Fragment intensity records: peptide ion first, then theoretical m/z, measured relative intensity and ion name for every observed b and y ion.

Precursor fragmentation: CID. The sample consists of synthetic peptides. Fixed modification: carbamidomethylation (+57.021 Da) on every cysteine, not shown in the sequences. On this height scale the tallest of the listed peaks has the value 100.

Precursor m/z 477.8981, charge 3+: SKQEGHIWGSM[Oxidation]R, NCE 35
[175.119,2%] y1
[205.097,1%] y3^2
[216.134,25%] b2
[237.121,1%] b4^2
[265.632,1%] b5^2
[322.154,1%] y2
[326.647,9%] y5^2
[334.162,29%] b6^2
[344.193,8%] b3
[383.189,26%] y6^2
[390.704,37%] b7^2
[409.186,6%] y3
[466.208,84%] y4
[473.235,1%] b4
[480.229,1%] y8^2
[483.743,4%] b8^2
[512.254,8%] b9^2
[530.257,4%] b5
[544.751,18%] y9^2
[555.770,2%] b10^2
[608.780,82%] y10^2
[629.288,4%] b11^2
[652.287,100%] y5
[667.316,56%] b6
[765.371,16%] y6
[780.400,7%] b7
[902.430,1%] y7
[959.452,2%] y8
[966.479,1%] b8
[1023.501,1%] b9
[1088.494,1%] y9

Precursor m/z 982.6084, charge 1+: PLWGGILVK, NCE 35
[359.265,3%] y3
[397.223,12%] b3
[454.245,12%] b4
[472.349,3%] y4
[511.266,22%] b5
[529.371,5%] y5
[586.392,14%] y6
[624.350,66%] b6
[737.434,100%] b7
[772.472,28%] y7
[836.503,61%] b8
[885.556,3%] y8

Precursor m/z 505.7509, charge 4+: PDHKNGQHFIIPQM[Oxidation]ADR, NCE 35
[145.577,1%] y2^2
[175.119,4%] y1
[181.095,1%] y3^2
[198.099,1%] b5^3
[213.087,2%] b2
[217.107,1%] b6^3
[239.624,1%] b4^2
[254.613,3%] y4^2
[259.793,1%] b7^3
[290.146,4%] y2
[296.646,1%] b5^2
[305.479,1%] b8^3
[318.642,1%] y5^2
[325.156,1%] b6^2
[350.146,2%] b3
[354.502,1%] b9^3
[361.183,30%] y3
[367.169,100%] y6^2
[389.186,1%] b7^2
[392.197,13%] b10^3
[415.213,5%] y10^3
[429.891,44%] b11^3
[457.715,3%] b8^2
[457.899,3%] y11^3
[462.242,11%] b12^3
[478.241,2%] b4
[480.253,2%] y8^2
[508.218,1%] y4
[514.921,1%] y13^3
[531.249,3%] b9^2
[553.940,65%] b14^3
[557.619,1%] y14^3
[577.619,3%] b15^3
[587.791,27%] b10^2
[592.284,2%] b5
[603.306,3%] y15^3
[615.962,2%] b16^3
[622.316,1%] y10^2
[636.277,11%] y5
[641.648,1%] y16^3
[644.333,94%] b11^2
[649.305,1%] b6
[686.346,1%] y11^2
[692.860,7%] b12^2
[714.856,1%] y12^2
[733.330,21%] y6
[756.889,15%] b13^2
[777.364,1%] b7
[830.407,1%] b14^2
[846.414,1%] y7
[914.423,1%] b8
[923.439,1%] b16^2
[959.498,1%] y8
[1287.659,1%] b11

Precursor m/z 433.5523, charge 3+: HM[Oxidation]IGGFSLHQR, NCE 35
[143.054,1%] b2^2
[175.119,16%] y1
[199.596,1%] b3^2
[220.622,57%] y3^2
[228.107,3%] b4^2
[256.618,1%] b5^2
[277.164,18%] y4^2
[285.102,20%] b2
[303.178,52%] y2
[320.680,28%] y5^2
[330.152,3%] b6^2
[373.668,14%] b7^2
[394.214,11%] y6^2
[398.186,8%] b3
[422.725,15%] y7^2
[440.236,87%] y3
[451.236,22%] y8^2
[455.207,5%] b4
[498.740,38%] b9^2
[507.778,99%] y9^2
[512.229,25%] b5
[553.320,32%] y4
[562.769,11%] b10^2
[581.295,100%] y10^2
[640.353,30%] y5
[659.297,21%] b6
[746.329,25%] b7
[787.421,2%] y6
[844.442,3%] y7
[859.413,16%] b8
[901.464,8%] y8
[996.472,1%] b9
[1014.548,1%] y9

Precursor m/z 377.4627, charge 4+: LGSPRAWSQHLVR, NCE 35
[171.113,2%] b2
[175.119,1%] y1
[175.448,1%] y4^3
[194.139,1%] y3^2
[247.145,1%] y6^3
[256.153,1%] b5^2
[258.145,1%] b3
[262.669,1%] y4^2
[274.187,1%] y2
[291.672,1%] b6^2
[309.172,1%] y7^3
[332.851,1%] y8^3
[355.198,1%] b4
[370.214,1%] y6^2
[384.884,1%] y9^3
[387.271,2%] y3
[411.888,1%] b11^3
[417.235,8%] y10^3
[428.227,1%] b8^2
[444.911,1%] b12^3
[446.246,27%] y11^3
[463.254,1%] y7^2
[465.253,100%] y12^3
[492.257,1%] b9^2
[498.772,1%] y8^2
[511.299,1%] b5
[524.330,1%] y4
[560.786,1%] b10^2
[582.336,1%] b6
[625.349,1%] y10^2
[652.389,1%] y5
[697.376,1%] y12^2
[739.421,1%] y6

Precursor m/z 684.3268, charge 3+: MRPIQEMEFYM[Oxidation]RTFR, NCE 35
[212.121,1%] y3^2
[288.149,2%] b2
[290.172,1%] y4^2
[313.676,1%] b5^2
[322.187,1%] y2
[378.197,1%] b6^2
[385.202,1%] b3
[423.235,1%] y3
[445.221,1%] y6^2
[498.286,1%] b4
[508.239,1%] b8^2
[518.755,2%] y7^2
[579.336,1%] y4
[581.773,1%] b9^2
[583.277,1%] y8^2
[626.344,1%] b5
[648.797,4%] y9^2
[663.305,100%] b10^2
[713.318,1%] y10^2
[726.372,1%] y5
[736.822,1%] b11^2
[755.387,3%] b6
[777.347,1%] y11^2
[814.873,1%] b12^2
[865.397,1%] b13^2
[882.416,9%] y13^2
[886.427,1%] b7
[889.435,1%] y6
[938.931,1%] b14^2
[960.466,1%] y14^2
[1015.470,3%] b8
[1036.503,1%] y7
[1162.538,1%] b9
[1165.546,1%] y8
[1325.602,1%] b10
[1472.637,1%] b11

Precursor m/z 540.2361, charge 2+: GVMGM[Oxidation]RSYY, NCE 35
[157.097,1%] b2
[182.081,17%] y1
[288.138,4%] b3
[324.651,1%] b6^2
[345.145,12%] y2
[345.159,12%] b4
[368.160,1%] y5^2
[368.167,1%] b7^2
[432.177,8%] y3
[449.699,53%] b8^2
[462.191,100%] y7^2
[492.194,5%] b5
[511.725,1%] y8^2
[588.278,5%] y4
[648.296,4%] b6
[735.313,22%] y5
[735.328,22%] b7
[792.334,32%] y6
[898.391,52%] b8
[923.375,18%] y7
[1022.443,1%] y8

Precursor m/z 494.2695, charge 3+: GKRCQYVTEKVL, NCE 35
[180.136,1%] y3^2
[186.124,2%] b2
[231.170,19%] y2
[295.181,1%] y5^2
[315.661,3%] b5^2
[342.225,6%] b3
[359.265,15%] y3
[397.192,26%] b6^2
[426.247,2%] y7^2
[446.727,83%] b7^2
[488.308,100%] y4
[490.277,2%] y8^2
[502.255,3%] b4
[561.772,29%] b9^2
[570.292,8%] y9^2
[589.356,75%] y5
[625.819,91%] b10^2
[630.314,11%] b5
[648.342,16%] y10^2
[675.353,35%] b11^2
[688.424,29%] y6
[712.390,13%] y11^2
[793.377,3%] b6
[851.487,4%] y7
[892.446,8%] b7
[993.493,1%] b8
[1122.536,2%] b9

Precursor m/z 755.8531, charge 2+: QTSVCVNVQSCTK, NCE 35
[230.114,9%] b2
[248.160,5%] y2
[317.146,3%] b3
[408.191,16%] y3
[416.214,10%] b4
[468.234,13%] y8^2
[495.223,54%] y4
[548.250,22%] y9^2
[576.245,4%] b5
[597.784,13%] y10^2
[623.282,54%] y5
[641.300,17%] y11^2
[675.313,25%] b6
[691.824,43%] y12^2
[722.350,27%] y6
[789.356,8%] b7
[836.393,100%] y7
[888.424,7%] b8
[935.461,28%] y8
[1016.483,7%] b9
[1095.492,72%] y9
[1103.515,5%] b10
[1194.561,16%] y10
[1263.546,1%] b11
[1281.593,23%] y11
[1364.593,15%] b12
[1382.640,5%] y12

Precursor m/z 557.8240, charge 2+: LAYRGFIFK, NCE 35
[185.128,1%] b2
[252.650,1%] b4^2
[281.161,1%] b5^2
[294.181,33%] y2
[348.192,1%] b3
[354.695,1%] b6^2
[384.232,1%] y6^2
[407.265,6%] y3
[411.237,1%] b7^2
[465.763,12%] y7^2
[484.771,1%] b8^2
[501.282,7%] y8^2
[504.293,8%] b4
[561.314,1%] b5
[611.355,7%] y5
[708.383,17%] b6
[767.456,3%] y6
[821.467,100%] b7
[930.520,8%] y7
[968.535,70%] b8
[1001.557,2%] y8

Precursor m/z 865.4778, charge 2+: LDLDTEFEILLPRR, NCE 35
[331.220,1%] y2
[342.202,1%] b3
[428.273,5%] y3
[448.787,1%] y7^2
[457.229,1%] b4
[522.322,11%] y8^2
[541.357,3%] y4
[558.277,1%] b5
[586.843,2%] y9^2
[637.367,94%] y10^2
[654.441,3%] y5
[687.320,2%] b6
[694.880,3%] y11^2
[751.422,100%] y12^2
[767.525,6%] y6
[778.422,1%] b13^2
[808.936,3%] y13^2
[834.388,2%] b7
[896.568,2%] y7
[963.431,3%] b8
[1043.636,3%] y8
[1076.515,3%] b9
[1172.679,1%] y9
[1189.599,2%] b10
[1273.726,1%] y10
[1302.683,1%] b11
[1388.753,1%] y11
[1501.837,1%] y12
[1555.837,4%] b13

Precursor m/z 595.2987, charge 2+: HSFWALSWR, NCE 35
[175.119,2%] y1
[225.098,34%] b2
[281.161,1%] y4^2
[315.145,1%] b5^2
[361.198,4%] y2
[372.167,11%] b3
[415.203,1%] b7^2
[448.230,20%] y3
[483.253,2%] y7^2
[508.243,4%] b8^2
[558.246,15%] b4
[561.314,20%] y4
[629.283,7%] b5
[632.352,24%] y5
[742.367,12%] b6
[818.431,53%] y6
[829.399,4%] b7
[965.499,100%] y7
[1015.478,5%] b8
[1052.531,63%] y8

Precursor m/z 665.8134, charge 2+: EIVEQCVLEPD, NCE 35
[231.098,35%] y2
[243.134,1%] b2
[342.202,3%] b3
[360.140,6%] y3
[471.245,1%] b4
[473.224,3%] y4
[572.293,2%] y5
[599.304,8%] b5
[732.323,6%] y6
[759.334,2%] b6
[858.403,6%] b7
[860.382,3%] y7
[971.487,19%] b8
[989.424,3%] y8
[1088.493,1%] y9
[1100.529,100%] b9
[1201.577,1%] y10

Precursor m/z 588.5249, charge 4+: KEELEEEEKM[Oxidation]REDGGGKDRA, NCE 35
[181.095,1%] y3^2
[194.097,1%] b3^2
[201.778,1%] y6^3
[245.143,1%] y4^2
[246.156,3%] y2
[258.145,1%] b2
[259.128,2%] y8^3
[273.653,1%] y5^2
[302.142,2%] y9^3
[302.164,2%] y6^2
[315.161,1%] b5^2
[330.675,29%] y7^2
[354.176,1%] y10^3
[361.183,4%] y3
[379.682,1%] b6^2
[382.184,1%] b9^3
[387.187,1%] b3
[388.188,2%] y8^2
[403.188,1%] y11^3
[431.196,1%] b10^3
[444.203,1%] b7^2
[445.886,5%] y12^3
[452.710,1%] y9^2
[483.229,8%] b11^3
[488.900,14%] y13^3
[489.278,14%] y4
[500.271,3%] b4
[508.725,1%] b8^2
[526.243,10%] b12^3
[530.760,3%] y10^2
[531.914,10%] y14^3
[546.299,4%] y5
[564.586,16%] b13^3
[572.772,100%] b9^2
[574.929,14%] y15^3
[583.593,1%] b14^3
[602.600,1%] b15^3
[603.321,2%] y6
[604.278,5%] y11^2
[617.943,5%] y16^3
[621.607,1%] b16^3
[629.314,4%] b5
[646.290,1%] b10^2
[655.637,12%] y17^3
[660.342,15%] y7
[664.306,1%] b17^3
[668.325,5%] y12^2
[698.652,30%] y18^3
[702.648,5%] b18^3
[724.340,3%] b11^2
[732.847,3%] y13^2
[741.666,82%] y19^3
[754.682,2%] b19^3
[758.357,4%] b6
[775.369,2%] y8
[788.862,3%] b12^2
[797.368,4%] y14^2
[846.375,19%] b13^2
[861.889,3%] y15^2
[874.886,1%] b14^2
[887.399,4%] b7
[903.397,1%] b15^2
[904.412,1%] y9
[931.907,1%] b16^2
[982.953,1%] y17^2
[1016.442,2%] b8
[1047.474,1%] y18^2
[1144.537,1%] b9